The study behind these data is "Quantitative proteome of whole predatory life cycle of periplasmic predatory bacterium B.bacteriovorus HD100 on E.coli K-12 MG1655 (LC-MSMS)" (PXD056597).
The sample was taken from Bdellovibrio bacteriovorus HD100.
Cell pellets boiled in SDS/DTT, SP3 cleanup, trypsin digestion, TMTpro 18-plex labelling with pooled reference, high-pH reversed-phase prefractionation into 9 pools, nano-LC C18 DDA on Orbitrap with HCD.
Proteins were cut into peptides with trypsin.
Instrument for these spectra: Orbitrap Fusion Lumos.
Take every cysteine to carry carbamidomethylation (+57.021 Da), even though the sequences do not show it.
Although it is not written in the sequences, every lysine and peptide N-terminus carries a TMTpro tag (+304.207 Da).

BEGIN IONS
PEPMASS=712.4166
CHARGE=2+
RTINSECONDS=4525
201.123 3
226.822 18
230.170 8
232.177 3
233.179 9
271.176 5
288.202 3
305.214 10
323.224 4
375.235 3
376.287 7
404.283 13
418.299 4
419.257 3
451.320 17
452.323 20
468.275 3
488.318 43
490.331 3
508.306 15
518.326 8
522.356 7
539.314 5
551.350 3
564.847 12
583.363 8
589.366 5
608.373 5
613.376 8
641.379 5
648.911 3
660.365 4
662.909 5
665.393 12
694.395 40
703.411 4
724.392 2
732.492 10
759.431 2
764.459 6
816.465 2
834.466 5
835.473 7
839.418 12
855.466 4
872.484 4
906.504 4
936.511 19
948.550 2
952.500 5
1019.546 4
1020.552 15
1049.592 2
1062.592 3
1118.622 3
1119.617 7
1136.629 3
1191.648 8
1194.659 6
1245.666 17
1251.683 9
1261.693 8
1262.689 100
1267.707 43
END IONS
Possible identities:
* GGVFVGDLSLR - 0.99
Chemical formula: C58[13C]7H107N15[15N]2O18; Theoretical neutral mass: 1422.8156 Da; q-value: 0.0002; Protein: AsmA-like C-terminal domain-containing protein (Bd2199, Q6ML23); Organism: Bdellovibrio bacteriovorus; Order taken from the database: G6-D7, L10-R11
What each peak is:
y4: 488.318
b7: 936.511
b4: 665.393
tag ion: 305.214
b3: 518.326
b5: 764.459
y2-NH3: 271.176
parent-H2O²⁺: 703.411
y8: 906.504
y6: 660.365
b9: 1136.629
b2: 419.257
b9-H2O: 1118.622
y10: 1062.592
y2: 288.202
y3: 375.235
a3: 490.331
b8: 1049.592
y7: 759.431